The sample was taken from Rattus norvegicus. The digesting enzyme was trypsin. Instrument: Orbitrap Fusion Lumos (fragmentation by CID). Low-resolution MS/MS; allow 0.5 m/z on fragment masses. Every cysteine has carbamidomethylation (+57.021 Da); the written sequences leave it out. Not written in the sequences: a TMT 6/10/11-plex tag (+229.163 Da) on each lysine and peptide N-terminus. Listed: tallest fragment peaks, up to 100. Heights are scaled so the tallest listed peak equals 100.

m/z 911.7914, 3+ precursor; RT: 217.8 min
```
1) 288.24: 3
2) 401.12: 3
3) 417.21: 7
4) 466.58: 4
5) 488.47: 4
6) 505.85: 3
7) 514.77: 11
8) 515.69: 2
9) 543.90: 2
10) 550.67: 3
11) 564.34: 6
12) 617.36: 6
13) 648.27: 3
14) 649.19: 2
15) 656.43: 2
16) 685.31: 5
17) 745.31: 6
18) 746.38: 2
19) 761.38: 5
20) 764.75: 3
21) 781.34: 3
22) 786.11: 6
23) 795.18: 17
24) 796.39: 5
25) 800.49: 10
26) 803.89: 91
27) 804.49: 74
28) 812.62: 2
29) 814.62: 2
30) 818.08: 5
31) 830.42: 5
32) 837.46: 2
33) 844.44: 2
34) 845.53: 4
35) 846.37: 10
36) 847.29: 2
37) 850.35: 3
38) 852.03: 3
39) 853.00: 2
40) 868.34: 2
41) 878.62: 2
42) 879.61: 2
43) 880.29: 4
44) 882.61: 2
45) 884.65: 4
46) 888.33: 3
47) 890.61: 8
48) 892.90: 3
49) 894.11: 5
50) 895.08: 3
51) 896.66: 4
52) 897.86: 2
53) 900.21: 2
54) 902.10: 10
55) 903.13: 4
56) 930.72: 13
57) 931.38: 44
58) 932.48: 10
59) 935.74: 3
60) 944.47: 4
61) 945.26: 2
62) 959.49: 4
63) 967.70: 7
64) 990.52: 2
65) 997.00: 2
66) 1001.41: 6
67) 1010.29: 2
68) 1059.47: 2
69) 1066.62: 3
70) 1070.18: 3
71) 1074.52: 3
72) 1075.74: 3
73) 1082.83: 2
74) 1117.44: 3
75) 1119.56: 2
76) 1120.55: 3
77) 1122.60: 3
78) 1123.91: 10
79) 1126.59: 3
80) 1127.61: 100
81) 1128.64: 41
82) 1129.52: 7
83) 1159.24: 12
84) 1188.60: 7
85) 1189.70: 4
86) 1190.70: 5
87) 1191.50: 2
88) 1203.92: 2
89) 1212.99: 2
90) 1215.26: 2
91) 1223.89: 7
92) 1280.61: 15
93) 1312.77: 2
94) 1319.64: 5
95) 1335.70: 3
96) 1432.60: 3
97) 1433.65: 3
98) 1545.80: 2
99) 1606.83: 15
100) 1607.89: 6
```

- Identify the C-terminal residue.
  Arginine (R)

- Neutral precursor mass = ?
  From (m/z − 1.00728) × 3 we get 2732.352 Da.

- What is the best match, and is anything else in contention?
  1. SGPTLDMPVPSSFNDITQEAELR [0.99]

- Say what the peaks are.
  288.24 [y2], 417.21 [y3], 617.36 [y5], 745.31 [y6], 846.37 [y7], 959.49 [y8], 1074.52 [y9], 1188.60 [y10], 1335.70 [y11], 1606.83 [y14], 803.89 [y14^2], 902.10 [y16^2], 800.49 [b6], 931.38 [b7], 514.77 [b8^2], 1127.61 [b9], 1545.80 [b13], 830.42 [b14^2], 944.47 [b16^2], 1123.91 [b19^2], 1159.24 [b20^2], 1280.61 [b22^2], 795.18 [y14-H2O^2], 847.29 [y7+i], 932.48 [b7+i], 1128.64 [b9+i], 1189.70 [y10+i], 1607.89 [y14+i]

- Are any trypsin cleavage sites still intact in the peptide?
  Missed sites: 0.

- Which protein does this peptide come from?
  Beta-glucuronidase (Gusb, P06760), residues 71 to 93.

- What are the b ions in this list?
  b6, b7, b8, b9, b13, b14, b16, b19, b20 and b22.

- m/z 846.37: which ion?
  The peak at m/z 846.37 is the ion y7, which here means the last 7 residues (TQEAELR), charge 1+.